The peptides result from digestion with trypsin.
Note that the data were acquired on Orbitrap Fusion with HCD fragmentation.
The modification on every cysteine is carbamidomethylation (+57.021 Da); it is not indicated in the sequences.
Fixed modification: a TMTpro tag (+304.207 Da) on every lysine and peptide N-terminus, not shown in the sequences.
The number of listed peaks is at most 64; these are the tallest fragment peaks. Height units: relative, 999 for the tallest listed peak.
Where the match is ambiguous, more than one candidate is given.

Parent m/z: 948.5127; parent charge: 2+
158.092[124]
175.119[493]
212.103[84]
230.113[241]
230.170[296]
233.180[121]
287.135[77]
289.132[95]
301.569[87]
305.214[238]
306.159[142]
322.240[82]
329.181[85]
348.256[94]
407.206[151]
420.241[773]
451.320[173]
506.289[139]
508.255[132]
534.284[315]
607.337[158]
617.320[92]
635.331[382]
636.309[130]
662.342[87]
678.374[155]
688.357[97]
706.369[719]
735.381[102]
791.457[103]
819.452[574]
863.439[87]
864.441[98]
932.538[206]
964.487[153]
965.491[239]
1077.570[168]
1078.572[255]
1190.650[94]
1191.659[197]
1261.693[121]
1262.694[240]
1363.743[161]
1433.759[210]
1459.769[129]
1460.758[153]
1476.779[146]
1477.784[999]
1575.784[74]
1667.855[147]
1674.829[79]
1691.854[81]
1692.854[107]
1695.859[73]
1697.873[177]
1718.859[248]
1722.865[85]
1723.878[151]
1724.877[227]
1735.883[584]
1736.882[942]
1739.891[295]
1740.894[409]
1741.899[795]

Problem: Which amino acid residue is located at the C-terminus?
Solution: That is arginine (R).

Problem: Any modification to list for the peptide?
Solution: Modifications to report: none.

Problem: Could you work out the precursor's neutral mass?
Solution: 1895.011 Da, which is the difference m/z − 1.00728 multiplied by 2.

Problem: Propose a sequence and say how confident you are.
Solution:
1) DNTALLTQVQTTMR (almost certain)

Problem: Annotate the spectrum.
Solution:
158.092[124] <y1-17>
175.119[493] <y1>
212.103[84] <unassigned>
230.113[241] <unassigned>
230.170[296] <unassigned>
233.180[121] <unassigned>
287.135[77] <internal NTA>
289.132[95] <y2-17>
301.569[87] <unassigned>
305.214[238] <intact tag>
306.159[142] <y2>
322.240[82] <unassigned>
329.181[85] <internal TQV>
348.256[94] <unassigned>
407.206[151] <y3>
420.241[773] <b1>
451.320[173] <unassigned>
506.289[139] <a2>
508.255[132] <y4>
534.284[315] <b2>
607.337[158] <a3>
617.320[92] <b3-18>
635.331[382] <b3>
636.309[130] <y5>
662.342[87] <unassigned>
678.374[155] <a4>
688.357[97] <b4-18>
706.369[719] <b4>
735.381[102] <y6>
791.457[103] <a5>
819.452[574] <b5>
863.439[87] <y7>
864.441[98] <unassigned>
932.538[206] <b6>
964.487[153] <y8>
965.491[239] <unassigned>
1077.570[168] <y9>
1078.572[255] <unassigned>
1190.650[94] <y10>
1191.659[197] <unassigned>
1261.693[121] <y11>
1262.694[240] <unassigned>
1363.743[161] <unassigned>
1433.759[210] <unassigned>
1459.769[129] <unassigned>
1460.758[153] <unassigned>
1476.779[146] <y13>
1477.784[999] <unassigned>
1575.784[74] <unassigned>
1667.855[147] <unassigned>
1674.829[79] <unassigned>
1691.854[81] <unassigned>
1692.854[107] <unassigned>
1695.859[73] <unassigned>
1697.873[177] <unassigned>
1718.859[248] <unassigned>
1722.865[85] <unassigned>
1723.878[151] <unassigned>
1724.877[227] <unassigned>
1735.883[584] <unassigned>
1736.882[942] <unassigned>
1739.891[295] <unassigned>
1740.894[409] <unassigned>
1741.899[795] <unassigned>